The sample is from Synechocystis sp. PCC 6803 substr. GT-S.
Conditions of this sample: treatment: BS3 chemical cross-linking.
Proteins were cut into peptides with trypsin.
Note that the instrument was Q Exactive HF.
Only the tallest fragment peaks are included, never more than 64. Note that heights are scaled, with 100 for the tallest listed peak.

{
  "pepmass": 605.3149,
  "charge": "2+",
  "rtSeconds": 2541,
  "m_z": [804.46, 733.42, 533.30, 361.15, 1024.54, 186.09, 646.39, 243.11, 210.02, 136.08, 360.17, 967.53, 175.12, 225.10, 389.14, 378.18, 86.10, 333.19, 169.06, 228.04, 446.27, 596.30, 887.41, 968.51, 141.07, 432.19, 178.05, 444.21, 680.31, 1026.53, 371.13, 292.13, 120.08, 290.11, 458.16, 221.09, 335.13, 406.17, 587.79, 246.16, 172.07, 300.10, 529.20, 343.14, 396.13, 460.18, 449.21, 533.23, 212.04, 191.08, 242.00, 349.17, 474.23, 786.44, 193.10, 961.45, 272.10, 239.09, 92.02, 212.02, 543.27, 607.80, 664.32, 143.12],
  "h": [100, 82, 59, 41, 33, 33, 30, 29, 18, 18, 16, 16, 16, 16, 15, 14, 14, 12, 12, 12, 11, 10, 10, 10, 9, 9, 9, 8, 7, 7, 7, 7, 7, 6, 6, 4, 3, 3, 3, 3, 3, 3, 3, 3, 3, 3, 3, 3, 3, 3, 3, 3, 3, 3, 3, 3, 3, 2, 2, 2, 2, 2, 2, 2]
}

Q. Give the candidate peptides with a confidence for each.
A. ANGYASISLSAR
Estimated probability: 0.99
Competing matches: none found

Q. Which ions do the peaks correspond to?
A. y1 +R at 175.12, y2 +A at 246.16, y3 +S at 333.19, y4 +L at 446.27, y5 +S at 533.30, y6 +I at 646.39, y7 +S at 733.42, y8 +A at 804.46, y9 +Y at 967.53, y10 +G at 1024.54, b2 +AN at 186.09, b3 +G at 243.11, b4 +Y at 406.17, y8-H2O at 786.44, b2-NH3 at 169.06, b3-H2O at 225.10, b4-NH3 at 389.14, b5-NH3 at 460.18, a4 at 378.18, p-H2O 2+ at 596.30, internal-NG at 172.07, internal-GY-CO at 193.10, internal-GY at 221.09, internal-GYA at 292.13, internal-NGY at 335.13, imm. L/I at 86.10, imm. Y at 136.08

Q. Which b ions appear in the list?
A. b2, b3 and b4.